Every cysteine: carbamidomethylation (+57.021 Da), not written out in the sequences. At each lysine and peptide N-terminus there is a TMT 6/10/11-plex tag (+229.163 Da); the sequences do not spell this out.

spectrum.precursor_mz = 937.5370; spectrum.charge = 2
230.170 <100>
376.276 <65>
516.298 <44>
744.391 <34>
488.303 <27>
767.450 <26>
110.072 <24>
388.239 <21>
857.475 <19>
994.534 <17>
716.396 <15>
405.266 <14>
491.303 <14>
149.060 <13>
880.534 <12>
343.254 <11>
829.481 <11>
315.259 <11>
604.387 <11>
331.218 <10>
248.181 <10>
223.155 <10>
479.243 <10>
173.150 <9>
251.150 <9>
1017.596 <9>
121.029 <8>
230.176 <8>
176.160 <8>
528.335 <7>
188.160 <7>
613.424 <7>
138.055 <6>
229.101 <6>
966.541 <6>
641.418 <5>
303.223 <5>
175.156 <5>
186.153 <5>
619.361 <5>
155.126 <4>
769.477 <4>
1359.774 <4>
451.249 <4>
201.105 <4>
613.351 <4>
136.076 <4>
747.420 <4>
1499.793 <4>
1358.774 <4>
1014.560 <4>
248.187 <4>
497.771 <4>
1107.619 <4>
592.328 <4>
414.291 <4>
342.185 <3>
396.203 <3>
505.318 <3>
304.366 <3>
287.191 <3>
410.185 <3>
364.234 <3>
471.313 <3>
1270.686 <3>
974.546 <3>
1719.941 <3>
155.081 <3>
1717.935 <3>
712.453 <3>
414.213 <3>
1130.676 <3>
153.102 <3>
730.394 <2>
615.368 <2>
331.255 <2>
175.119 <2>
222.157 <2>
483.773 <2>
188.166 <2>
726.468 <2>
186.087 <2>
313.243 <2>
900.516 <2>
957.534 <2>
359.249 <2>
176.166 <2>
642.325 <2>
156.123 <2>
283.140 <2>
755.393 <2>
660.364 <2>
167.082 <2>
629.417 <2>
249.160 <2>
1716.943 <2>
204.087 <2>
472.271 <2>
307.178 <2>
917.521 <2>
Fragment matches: whole tag 230.17, y1 376.28, b3 516.30, b5 744.39, a3 488.30, y4 767.45, imm. H 110.07, b2 388.24, b6 857.48, b7 994.53, a5 716.40, y2 491.30, y5 880.53, a6 829.48, y3 604.39, b1 331.22, internal IH-CO 223.16, internal PMIH 479.24, internal IH 251.15, y6 1017.60, internal PM 229.10, a7 966.54, a1 303.22, y9 M+1 1359.77, internal PM-CO 201.11, b4 613.35, imm. Y 136.08, y9 1358.77, b7^2+ 497.77, b8 1107.62, internal PMIHI 592.33, internal PMI 342.19, internal IHI 364.23, b9 1270.69, internal HIY 414.21, y7 1130.68, internal GQ 186.09, y1-NH3 359.25, internal GQP 283.14, internal PMIHIY 755.39
Ranked matches:
  TGQPMIHIYLDK | high
Formula: C80[13C]8H142N18[15N]2O22S
Theoretical neutral mass: 1873.0537 Da
Error: +3.0 ppm
Explained intensity: 69%
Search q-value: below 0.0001
Protein: RNA-binding protein EWS (EWSR1, Q01844)
Residues: 393-404
Measured neutral mass: 1873.059 Da
Order taken from the database: none

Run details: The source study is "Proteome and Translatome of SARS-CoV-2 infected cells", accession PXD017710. Taxon: Homo sapiens. Sample conditions: run type: fraction series; material: cells; fraction: 6. Cleavage enzyme: trypsin. The instrument was Q Exactive HF, and the fragmentation method was HCD.